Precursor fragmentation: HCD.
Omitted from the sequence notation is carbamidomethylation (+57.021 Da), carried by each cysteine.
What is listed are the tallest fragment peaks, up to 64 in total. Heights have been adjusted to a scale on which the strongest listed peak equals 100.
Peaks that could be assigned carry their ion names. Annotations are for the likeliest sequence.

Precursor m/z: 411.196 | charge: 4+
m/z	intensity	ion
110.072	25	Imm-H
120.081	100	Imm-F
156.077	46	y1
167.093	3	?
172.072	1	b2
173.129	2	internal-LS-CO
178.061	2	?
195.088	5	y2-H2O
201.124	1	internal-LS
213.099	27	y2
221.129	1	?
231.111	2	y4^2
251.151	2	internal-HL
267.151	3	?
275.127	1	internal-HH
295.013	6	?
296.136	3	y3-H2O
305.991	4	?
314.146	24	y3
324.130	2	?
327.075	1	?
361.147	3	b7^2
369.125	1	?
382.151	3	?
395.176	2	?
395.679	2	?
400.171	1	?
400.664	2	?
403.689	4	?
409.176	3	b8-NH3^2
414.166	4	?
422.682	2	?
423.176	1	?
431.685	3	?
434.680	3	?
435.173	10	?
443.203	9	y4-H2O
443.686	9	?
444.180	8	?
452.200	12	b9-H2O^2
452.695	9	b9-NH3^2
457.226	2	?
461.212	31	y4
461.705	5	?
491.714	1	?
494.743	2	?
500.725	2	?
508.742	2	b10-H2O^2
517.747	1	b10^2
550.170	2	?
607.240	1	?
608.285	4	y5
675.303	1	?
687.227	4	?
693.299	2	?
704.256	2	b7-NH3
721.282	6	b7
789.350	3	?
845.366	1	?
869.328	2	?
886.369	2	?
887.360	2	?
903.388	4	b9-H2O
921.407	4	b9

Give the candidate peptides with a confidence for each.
{"NGGSMHHLSLFFTGH": "99%"}

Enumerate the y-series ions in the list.
y1, y2, y3, y4 and y5.

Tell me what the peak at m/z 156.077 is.
m/z 156.077, ion y1, the last residue (H), charge 1+.

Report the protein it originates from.
Regulator of G-protein signaling 3 (RGS3, P49796), residues 989 to 1003.

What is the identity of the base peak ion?
At m/z 120.081: Imm-F, corresponding to the immonium ion of phenylalanine.